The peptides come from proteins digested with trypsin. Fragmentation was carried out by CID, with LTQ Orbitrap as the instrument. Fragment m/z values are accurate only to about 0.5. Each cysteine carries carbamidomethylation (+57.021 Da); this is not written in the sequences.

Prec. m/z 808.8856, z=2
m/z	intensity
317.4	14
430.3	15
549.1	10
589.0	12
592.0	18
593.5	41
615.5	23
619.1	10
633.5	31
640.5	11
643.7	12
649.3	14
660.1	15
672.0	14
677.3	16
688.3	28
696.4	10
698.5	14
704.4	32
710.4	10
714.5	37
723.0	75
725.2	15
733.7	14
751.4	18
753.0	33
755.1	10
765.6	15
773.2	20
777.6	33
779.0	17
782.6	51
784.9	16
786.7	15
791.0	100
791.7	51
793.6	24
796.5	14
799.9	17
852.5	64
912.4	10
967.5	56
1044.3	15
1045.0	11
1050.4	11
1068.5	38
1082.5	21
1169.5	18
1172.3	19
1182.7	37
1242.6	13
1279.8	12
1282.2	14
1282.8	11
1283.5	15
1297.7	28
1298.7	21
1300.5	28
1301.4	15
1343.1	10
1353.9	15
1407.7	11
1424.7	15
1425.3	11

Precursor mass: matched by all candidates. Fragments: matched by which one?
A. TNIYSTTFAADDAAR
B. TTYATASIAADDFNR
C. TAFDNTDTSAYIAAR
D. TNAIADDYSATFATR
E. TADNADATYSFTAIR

The answer is C.

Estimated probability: 99%
What each peak is:
| m/z | ion |
|---|---|
| 317.4 | y3 |
| 430.3 | y4 |
| 549.1 | b5 |
| 592.0 | y11^2 |
| 593.5 | y5 |
| 649.3 | y12^2 |
| 723.0 | y13^2 |
| 751.4 | y7 |
| 799.9 | prec-H2O^2 |
| 852.5 | y8 |
| 967.5 | y9 |
| 1050.4 | y10-H2O |
| 1068.5 | y10 |
| 1169.5 | b11-H2O |
| 1182.7 | y11 |
| 1283.5 | b12-NH3 |
| 1297.7 | y12 |
| 1298.7 | y12 iso1 |
| 1300.5 | b12 |
| 1301.4 | b12 iso1 |
| 1424.7 | b14-H2O |